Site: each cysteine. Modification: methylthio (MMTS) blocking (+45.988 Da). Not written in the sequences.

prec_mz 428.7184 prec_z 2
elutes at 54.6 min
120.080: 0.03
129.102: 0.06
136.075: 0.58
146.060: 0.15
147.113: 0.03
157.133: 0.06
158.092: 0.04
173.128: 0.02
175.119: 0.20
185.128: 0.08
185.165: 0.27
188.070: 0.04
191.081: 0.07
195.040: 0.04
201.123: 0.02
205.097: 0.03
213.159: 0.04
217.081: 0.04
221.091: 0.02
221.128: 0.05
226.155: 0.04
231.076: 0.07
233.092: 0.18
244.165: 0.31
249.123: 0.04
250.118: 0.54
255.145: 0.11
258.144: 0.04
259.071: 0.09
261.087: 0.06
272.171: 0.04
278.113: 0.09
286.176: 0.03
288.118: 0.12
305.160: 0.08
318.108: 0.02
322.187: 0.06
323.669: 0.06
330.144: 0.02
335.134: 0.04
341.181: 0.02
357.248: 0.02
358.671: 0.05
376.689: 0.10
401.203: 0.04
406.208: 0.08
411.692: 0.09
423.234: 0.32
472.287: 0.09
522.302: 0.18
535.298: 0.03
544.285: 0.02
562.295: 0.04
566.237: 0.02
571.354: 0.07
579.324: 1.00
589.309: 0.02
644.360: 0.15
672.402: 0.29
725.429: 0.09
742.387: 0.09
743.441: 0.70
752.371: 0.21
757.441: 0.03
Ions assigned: y5 (579.32), imm(Y) (136.08), a2 (250.12), y3 (423.23), y1 (175.12), y4 (522.30), y6 (742.39), b2 (278.11), y3-NH3 (406.21), y2-NH3 (305.16), y2 (322.19), b2-NH3 (261.09), int(TF-CO) (221.13), b3 (335.13), y1-NH3 (158.09), int(GVT) (258.14), int(TF) (249.12), y5-NH3 (562.30), imm(F) (120.08), int(VT-CO) (173.13), int(YG) (221.09), int(VT) (201.12), b3-NH3 (318.11)
Ranking:
  NYGVTFR	99%
Calculated mass: 855.4239 Da | Error: -1.9 ppm | Matched intensity: 48% | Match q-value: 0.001 | Specificity: one end was not made by the enzyme | Order taken from the database: none

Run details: The sample was prepared from Marchantia polymorpha. Digested with trypsin. Spectra were acquired by HCD fragmentation; the instrument was Orbitrap Exploris 480.